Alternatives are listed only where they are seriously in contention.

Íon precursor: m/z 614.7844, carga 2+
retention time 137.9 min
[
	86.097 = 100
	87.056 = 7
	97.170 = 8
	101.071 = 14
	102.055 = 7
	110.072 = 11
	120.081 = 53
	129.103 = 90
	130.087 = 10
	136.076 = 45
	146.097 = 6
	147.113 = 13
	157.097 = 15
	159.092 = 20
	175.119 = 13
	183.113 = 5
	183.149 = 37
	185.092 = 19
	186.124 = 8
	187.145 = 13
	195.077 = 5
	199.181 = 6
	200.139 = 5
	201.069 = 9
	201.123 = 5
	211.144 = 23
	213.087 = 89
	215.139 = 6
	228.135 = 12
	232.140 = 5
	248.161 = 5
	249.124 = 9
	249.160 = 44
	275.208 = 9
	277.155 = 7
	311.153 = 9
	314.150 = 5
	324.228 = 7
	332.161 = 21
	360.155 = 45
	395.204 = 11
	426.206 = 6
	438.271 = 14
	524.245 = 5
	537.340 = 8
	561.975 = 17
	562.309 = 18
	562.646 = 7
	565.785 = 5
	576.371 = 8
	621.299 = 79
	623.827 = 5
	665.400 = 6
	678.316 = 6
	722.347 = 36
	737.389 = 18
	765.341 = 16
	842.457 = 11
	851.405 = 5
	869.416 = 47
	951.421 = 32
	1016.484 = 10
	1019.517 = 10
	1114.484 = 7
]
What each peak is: y1 175.119 | y2 232.140 | y3 395.204 | y4 524.245 | y5 621.299 | y5^2 311.153 | y6 722.347 | y7 869.416 | y8 1016.484 | b2 213.087 | b3 360.155 | y7-18 851.405 | y7-18^2 426.206 | b2-18 195.077 | a2 185.092 | a3 332.161 | int FT 249.124 | imm. E 102.055 | imm. F 120.081 | imm. Y 136.076
Likeliest peptide: [Delta:H(2)C(2)]-EGFFTPEYGR, 90%
Modified residues: an acetaldehyde adduct on the N-terminus
Theoretical neutral mass: 1227.5560 Da
Mass error: -1.5 ppm
Bonds covered: 8 of 9
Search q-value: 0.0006
Observed mass: 1227.554 Da
Residues whose order the peaks leave open: E1-G2

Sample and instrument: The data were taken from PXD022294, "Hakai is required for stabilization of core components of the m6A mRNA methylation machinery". The biological material was derived from Drosophila melanogaster. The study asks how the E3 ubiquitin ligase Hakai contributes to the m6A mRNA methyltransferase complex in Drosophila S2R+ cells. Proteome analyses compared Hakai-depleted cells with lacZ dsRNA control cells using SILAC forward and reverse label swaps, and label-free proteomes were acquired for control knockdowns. The sample: strain: S2R+; material: cells; genotype: control knockdown (lacZ dsRNA). Proteins were subjected to digestion with trypsin. These are HCD spectra acquired on Q Exactive Plus.